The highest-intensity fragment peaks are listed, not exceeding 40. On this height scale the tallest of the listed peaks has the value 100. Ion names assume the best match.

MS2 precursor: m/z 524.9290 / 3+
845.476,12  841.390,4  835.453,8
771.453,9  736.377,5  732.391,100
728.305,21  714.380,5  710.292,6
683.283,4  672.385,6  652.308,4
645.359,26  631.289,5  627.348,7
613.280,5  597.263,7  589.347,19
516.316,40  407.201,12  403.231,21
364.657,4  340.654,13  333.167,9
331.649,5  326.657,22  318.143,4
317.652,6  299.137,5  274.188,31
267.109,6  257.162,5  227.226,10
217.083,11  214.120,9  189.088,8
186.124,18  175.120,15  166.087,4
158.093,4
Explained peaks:
175.120	y1
274.188	y2
403.231	y3
516.316	y4
645.359	y5
732.391	y6
845.476	y7
597.263	b5
299.137	b5 2+
728.305	b6
364.657	b6 2+
841.390	b7
158.093	y1-NH3
257.162	y2-NH3
627.348	y5-H2O
714.380	y6-H2O
710.292	b6-H2O
189.088	int. ES-CO
217.083	int. ES
267.109	int. HE
Shortlist:
1. N[+0.9840]KHESMISELEVR - favoured, 70%
Precursor neutral mass: 1571.765 Da

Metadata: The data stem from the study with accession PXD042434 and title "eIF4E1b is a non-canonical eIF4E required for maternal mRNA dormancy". Species of origin: Danio rerio. Anti-GFP agarose immunoprecipitation from oocyte or embryo lysates, on-bead tryptic digestion; nanoLC (PepMap C18, 120 min gradient) on Orbitrap Exploris 480 or Orbitrap Eclipse with FAIMS, data-dependent acquisition. The peptides result from digestion with trypsin. Fragmentation was done with HCD.